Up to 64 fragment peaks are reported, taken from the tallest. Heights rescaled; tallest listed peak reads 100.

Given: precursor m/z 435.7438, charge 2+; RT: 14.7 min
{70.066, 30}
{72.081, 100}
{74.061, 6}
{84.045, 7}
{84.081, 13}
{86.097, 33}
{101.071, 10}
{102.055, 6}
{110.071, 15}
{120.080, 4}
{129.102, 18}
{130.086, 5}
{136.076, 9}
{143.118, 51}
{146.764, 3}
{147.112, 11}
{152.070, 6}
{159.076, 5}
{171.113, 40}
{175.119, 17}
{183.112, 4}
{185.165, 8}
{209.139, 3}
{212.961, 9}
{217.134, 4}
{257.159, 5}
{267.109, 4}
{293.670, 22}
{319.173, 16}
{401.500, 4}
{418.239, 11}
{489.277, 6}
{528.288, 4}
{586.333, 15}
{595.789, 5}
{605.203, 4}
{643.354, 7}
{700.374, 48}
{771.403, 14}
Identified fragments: 70.066: imm. P, 72.081: imm. V, 143.118: a2, 171.113: b2, 175.119: y1, 293.670: y6^2+, 319.173: y3, 418.239: y4, 489.277: y5, 586.333: y6, 643.354: y7, 700.374: y8, 771.403: y9
Assignment: VAGGPAVGSR
Match confidence: 0.99
Other candidates: none close
Mods: none; Monoisotopic mass: 869.4719 Da; Share of listed intensity explained: 65%; Backbone bonds with an ion: 8 of 9; Protein match: phosphatidylinositol-3,5-bisphosphate 3-phosphatase (MTMR1, A0AAA9SLC8); Residues: 34-43; Organism: Bos taurus; Neutral mass: 869.473 Da

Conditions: Taxon: Bos taurus. Conditions of this sample: strain: German Holstein; material: kidney cortex and medulla; medium: total mixed ration, 15% crude protein. The protein sample was treated with trypsin for digestion. The spectra were recorded on Q Exactive HF.